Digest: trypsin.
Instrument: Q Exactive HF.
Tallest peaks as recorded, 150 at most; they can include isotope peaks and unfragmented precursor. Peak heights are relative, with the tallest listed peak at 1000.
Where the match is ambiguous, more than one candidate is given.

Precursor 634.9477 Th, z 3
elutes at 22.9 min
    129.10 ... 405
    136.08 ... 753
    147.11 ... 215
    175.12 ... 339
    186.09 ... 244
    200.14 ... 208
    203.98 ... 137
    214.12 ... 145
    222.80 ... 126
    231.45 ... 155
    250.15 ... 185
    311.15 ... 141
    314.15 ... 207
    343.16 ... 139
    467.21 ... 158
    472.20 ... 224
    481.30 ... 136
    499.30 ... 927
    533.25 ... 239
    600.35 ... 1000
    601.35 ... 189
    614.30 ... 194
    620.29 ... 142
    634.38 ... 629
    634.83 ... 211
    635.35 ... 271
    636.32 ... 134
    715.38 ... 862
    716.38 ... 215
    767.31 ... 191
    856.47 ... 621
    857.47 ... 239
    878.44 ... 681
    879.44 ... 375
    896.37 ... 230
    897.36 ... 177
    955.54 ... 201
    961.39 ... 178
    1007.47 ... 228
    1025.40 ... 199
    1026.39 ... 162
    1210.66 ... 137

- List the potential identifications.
  QRTM[+15.9949]SM[+15.9949]EEYDTPNLR (prob. 99%)

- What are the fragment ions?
  175.12 -> y(1), 499.30 -> y(4), 250.15 -> y(4)++, 600.35 -> y(5), 715.38 -> y(6), 878.44 -> y(7), 1007.47 -> y(8), 533.25 -> b(4), 620.29 -> b(5), 767.31 -> b(6), 896.37 -> b(7), 1025.40 -> b(8), 136.08 -> imm Y, 601.35 -> y(5) iso1, 716.38 -> y(6) iso1, 879.44 -> y(7) iso1

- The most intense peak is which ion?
  m/z 600.35 is assigned as y(5), that is, the last 5 residues (TPNLR), charge 1+.

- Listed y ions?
  y1, y4, y5, y6, y7 and y8.

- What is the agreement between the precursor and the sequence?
  The m/z should be 634.9489 in theory, so the error is -1.8 ppm.